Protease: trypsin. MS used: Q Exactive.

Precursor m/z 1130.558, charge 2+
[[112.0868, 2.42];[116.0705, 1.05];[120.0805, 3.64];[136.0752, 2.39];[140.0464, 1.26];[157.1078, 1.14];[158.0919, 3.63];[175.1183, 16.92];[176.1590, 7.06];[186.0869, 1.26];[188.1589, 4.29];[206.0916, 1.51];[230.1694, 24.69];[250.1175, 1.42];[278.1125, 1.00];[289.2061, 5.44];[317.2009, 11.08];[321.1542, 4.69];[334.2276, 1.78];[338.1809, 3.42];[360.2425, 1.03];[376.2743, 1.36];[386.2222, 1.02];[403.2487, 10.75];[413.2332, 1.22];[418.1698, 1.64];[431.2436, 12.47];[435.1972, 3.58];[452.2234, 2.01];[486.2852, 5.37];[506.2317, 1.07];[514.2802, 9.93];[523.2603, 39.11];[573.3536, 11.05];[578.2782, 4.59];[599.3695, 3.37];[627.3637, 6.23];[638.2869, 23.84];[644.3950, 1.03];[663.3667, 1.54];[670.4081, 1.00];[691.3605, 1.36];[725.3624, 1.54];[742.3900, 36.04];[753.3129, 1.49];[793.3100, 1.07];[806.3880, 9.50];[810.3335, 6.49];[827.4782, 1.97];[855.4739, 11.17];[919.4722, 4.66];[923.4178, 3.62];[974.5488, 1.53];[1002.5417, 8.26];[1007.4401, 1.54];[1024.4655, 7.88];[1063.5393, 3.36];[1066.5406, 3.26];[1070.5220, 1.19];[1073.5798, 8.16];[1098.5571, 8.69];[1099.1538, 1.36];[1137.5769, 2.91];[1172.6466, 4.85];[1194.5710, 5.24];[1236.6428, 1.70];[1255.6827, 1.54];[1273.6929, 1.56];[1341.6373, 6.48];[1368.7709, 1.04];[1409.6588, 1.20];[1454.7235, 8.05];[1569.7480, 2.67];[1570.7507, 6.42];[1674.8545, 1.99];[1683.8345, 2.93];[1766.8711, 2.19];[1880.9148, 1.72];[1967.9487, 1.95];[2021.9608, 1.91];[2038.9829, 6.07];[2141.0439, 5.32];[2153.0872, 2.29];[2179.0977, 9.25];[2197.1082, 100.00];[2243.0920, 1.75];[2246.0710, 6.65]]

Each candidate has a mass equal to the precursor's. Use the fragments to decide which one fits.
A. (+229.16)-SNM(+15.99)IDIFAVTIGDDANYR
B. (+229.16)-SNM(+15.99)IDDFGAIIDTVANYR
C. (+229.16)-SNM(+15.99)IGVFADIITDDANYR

(+229.16)-SNM(+15.99)IDIFAVTIGDDANYR, choice A.

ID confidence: near certain, 99%
Ion assignments: 112.09 immonium R-NH3, 120.08 immonium F, 136.08 immonium Y, 157.11 y1-H2O, 158.09 y1-NH3, 175.12 y1, 230.17 intact tag, 289.21 a1, 317.20 b1, 321.15 y2-NH3, 338.18 y2, 403.25 a2, 413.23 b2-H2O, 431.24 b2, 435.20 y3-NH3, 452.22 y3, 506.23 y4-NH3, 514.28 b3-CH4SO, 523.26 y4, 578.28 b3, 627.36 b4-CH4SO, 638.29 y5, 663.37 a4, 691.36 b4, 742.39 b5-CH4SO, 753.31 y6, 793.31 y7-NH3, 806.39 b5, 810.33 y7, 855.47 b6-CH4SO, 919.47 b6, 923.42 y8, 1002.54 b7-CH4SO, 1007.44 y9-NH3, 1024.47 y9, 1066.54 b7, 1073.58 b8-CH4SO, 1098.56 precursor-CH4SO++, 1137.58 b8, 1172.65 b9-CH4SO, 1194.57 y11, 1236.64 b9, 1273.69 b10-CH4SO, 1341.64 y12, 1454.72 y13, 1569.75 y14